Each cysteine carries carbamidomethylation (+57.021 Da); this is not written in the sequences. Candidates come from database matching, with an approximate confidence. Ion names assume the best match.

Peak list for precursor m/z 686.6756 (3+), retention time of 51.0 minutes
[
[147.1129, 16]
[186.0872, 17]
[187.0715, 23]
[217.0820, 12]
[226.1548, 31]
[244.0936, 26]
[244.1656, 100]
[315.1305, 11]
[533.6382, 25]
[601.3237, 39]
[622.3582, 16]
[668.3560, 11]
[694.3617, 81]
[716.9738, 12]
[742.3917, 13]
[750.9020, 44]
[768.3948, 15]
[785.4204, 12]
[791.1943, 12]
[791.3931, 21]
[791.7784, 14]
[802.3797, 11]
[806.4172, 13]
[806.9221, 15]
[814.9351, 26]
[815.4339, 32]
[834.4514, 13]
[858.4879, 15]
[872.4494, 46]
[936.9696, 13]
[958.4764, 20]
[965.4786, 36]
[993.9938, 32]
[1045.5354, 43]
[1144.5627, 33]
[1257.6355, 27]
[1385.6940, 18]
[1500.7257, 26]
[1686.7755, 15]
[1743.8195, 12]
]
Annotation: 147.1129 = y1 +K, 244.1656 = y2 +P, 622.3582 = y5 +SYK, 785.4204 = y6 +Y, 1045.5354 = y8 +PY, 601.3237 = y9²⁺ +R, 694.3617 = y10²⁺ +W, 750.9020 = y11²⁺ +L, 814.9351 = y12²⁺ +Q, 872.4494 = y13²⁺ +D, 936.9696 = y14²⁺ +E, 965.4786 = y15²⁺ +G, 993.9938 = y16²⁺ +G, 186.0872 = b3 +AGG, 315.1305 = b4 +E, 226.1548 = y2-H2O, 768.3948 = y6-NH3, 742.3917 = y11-NH3²⁺, 806.4172 = y12-NH3²⁺, 187.0715 = GE internal, 244.0936 = DQ internal, 802.3797 = PYYSYK internal, 806.9221 = y12-NH3²⁺+i, 815.4339 = y12²⁺+i
Suggested sequence: AGGEDQLWRPYYSYKPK - secure, 99%
PTMs: none
Monoisotopic mass: 2057.0007 Da
Precursor mass error: +2.1 ppm
Matched intensity: 71%
From protein: Zinc finger and BTB domain-containing protein 4 (ZBTB4, Q9P1Z0)
Protein positions: 657-673
Stretches of unproven order: P10-Y11, S13-K15

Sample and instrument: The sample originates from Homo sapiens. Conditions of this sample: strain: U2OS; treatment: hydroxyurea; time: 2 h; extract: His10-SUMO-2 conjugate purification (denaturing). Digestion of the proteins employed trypsin. Fragmentation technique: HCD.